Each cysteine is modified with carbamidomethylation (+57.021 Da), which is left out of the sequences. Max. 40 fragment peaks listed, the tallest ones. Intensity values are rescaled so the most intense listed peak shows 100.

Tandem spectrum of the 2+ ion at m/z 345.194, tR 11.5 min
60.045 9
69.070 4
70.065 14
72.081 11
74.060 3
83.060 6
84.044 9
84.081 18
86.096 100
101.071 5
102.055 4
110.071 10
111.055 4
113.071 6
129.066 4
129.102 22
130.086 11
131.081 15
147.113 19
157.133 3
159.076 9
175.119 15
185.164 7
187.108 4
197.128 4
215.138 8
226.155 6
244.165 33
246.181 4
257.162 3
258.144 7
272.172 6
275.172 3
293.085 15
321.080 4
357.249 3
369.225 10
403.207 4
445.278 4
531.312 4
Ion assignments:
mz,ion
147.11,y1
244.17,y2
357.25,y3
531.31,y5
159.08,b2
129.10,y1-18
130.09,y1-17
226.16,y2-18
131.08,a2
60.05,imm. S
70.07,imm. P
84.08,imm. K-17
86.10,imm. L/I
Sequence: ASSSLPK [probable, 90%]
Modified residues: none
Chemical formula: C29H52N8O11
Calculated monoisotopic mass: 688.3756 Da
Matched intensity: 61%
Cleavages seen: 4 of 6
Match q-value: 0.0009
Neutral mass: 688.373 Da
Order taken from the database: A1-S2

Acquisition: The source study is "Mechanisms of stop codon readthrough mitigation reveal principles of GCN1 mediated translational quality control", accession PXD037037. Species listed for the study: Caenorhabditis elegans and Homo sapiens. Enzyme: trypsin. Recorded with HCD fragmentation (instrument: Q Exactive HF).